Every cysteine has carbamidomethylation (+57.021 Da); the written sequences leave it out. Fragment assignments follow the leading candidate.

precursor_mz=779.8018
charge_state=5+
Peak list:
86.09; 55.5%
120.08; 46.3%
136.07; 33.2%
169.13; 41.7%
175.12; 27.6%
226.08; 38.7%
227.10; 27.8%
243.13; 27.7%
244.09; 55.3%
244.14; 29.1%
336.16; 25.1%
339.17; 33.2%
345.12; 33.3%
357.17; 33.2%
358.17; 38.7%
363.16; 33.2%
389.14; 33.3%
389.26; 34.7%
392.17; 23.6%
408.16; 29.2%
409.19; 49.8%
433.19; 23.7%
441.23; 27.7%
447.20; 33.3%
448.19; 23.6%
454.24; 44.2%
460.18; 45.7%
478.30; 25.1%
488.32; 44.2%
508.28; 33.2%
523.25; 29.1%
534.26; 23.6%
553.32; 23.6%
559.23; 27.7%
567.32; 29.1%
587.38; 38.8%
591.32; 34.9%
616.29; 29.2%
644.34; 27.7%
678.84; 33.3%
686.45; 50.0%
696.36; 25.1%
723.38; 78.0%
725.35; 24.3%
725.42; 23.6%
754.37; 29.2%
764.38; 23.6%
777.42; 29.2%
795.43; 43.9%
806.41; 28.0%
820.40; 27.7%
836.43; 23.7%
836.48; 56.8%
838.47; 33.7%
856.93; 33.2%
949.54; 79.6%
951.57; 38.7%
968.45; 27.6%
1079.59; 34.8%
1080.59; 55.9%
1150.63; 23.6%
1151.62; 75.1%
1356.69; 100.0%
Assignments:
immonium L/I 86.09
immonium F 120.08
y1 175.12
y3 389.26
int(NFF) 409.19
b5 454.24
y4 488.32
y5 587.38
y12++ 678.84
y6 686.45
b8-H2O 777.42
b8 795.43
y15++ 856.93
y12 1356.69
Peptide matches:
1) VAGPEVLEPMQLNFFLSNPVEQVSCGDNHVVVLTR: 0.90
Modifications: only the fixed ones
Molecular formula: C172H272N46O53S2
Monoisotopic mass: 3893.9444 Da
Precursor error: +7.2 ppm
Source protein: Serine/threonine-protein kinase Nek9 (NEK9, Q8TD19)
Location: 463-497
Residues whose order the peaks leave open: V1-E5, V6-E8, P9-V20, E21-V23, S24-H29, L33-T34

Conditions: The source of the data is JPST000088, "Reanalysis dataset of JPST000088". The sample originates from Homo sapiens. Raw data were re-searched with three search engines and a combined score under target-decoy FDR control. Runs are repeated analyses of the same fibroblast line, with no experimental groups. Protein digestion was performed with trypsin. Run on TripleTOF 5600.